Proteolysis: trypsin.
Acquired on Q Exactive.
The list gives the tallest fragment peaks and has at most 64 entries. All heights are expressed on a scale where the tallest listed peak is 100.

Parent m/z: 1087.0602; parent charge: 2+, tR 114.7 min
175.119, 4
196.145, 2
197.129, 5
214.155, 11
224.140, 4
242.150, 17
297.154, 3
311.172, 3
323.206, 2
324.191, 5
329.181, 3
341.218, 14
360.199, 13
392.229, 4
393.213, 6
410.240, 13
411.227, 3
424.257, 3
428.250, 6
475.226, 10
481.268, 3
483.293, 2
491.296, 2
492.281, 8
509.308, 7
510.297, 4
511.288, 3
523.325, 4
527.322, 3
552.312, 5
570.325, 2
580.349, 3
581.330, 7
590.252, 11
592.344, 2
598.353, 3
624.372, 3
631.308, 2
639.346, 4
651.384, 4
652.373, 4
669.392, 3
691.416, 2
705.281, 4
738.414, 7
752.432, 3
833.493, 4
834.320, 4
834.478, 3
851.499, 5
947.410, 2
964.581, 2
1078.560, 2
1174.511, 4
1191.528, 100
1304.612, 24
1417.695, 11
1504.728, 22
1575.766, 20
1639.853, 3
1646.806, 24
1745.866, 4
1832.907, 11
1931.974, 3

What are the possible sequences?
{"QLVSVAASLIPFLEN(deam)DDANR": 0.99}

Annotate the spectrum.
175.119	y1
214.155	a2
224.140	b2-H2O
242.150	b2
323.206	b3-H2O
324.191	b3-NH3
329.181	int. SVAA
341.218	b3
360.199	y3
410.240	b4-H2O
411.227	b4-NH3
428.250	b4
475.226	y4
509.308	b5-H2O
510.297	b5-NH3
527.322	b5
580.349	b6-H2O
581.330	b6-NH3
590.252	y5
598.353	b6
651.384	b7-H2O
652.373	b7-NH3
669.392	b7
705.281	y6
738.414	b8-H2O
834.320	y7
851.499	b9-H2O
947.410	y8
964.581	b10-H2O
1174.511	y10-NH3
1191.528	y10
1304.612	y11
1417.695	y12
1504.728	y13
1575.766	y14
1646.806	y15
1745.866	y16
1832.907	y17
1931.974	y18

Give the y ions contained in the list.
y1, y3, y4, y5, y6, y7, y8, y10, y11, y12, y13, y14, y15, y16, y17 and y18.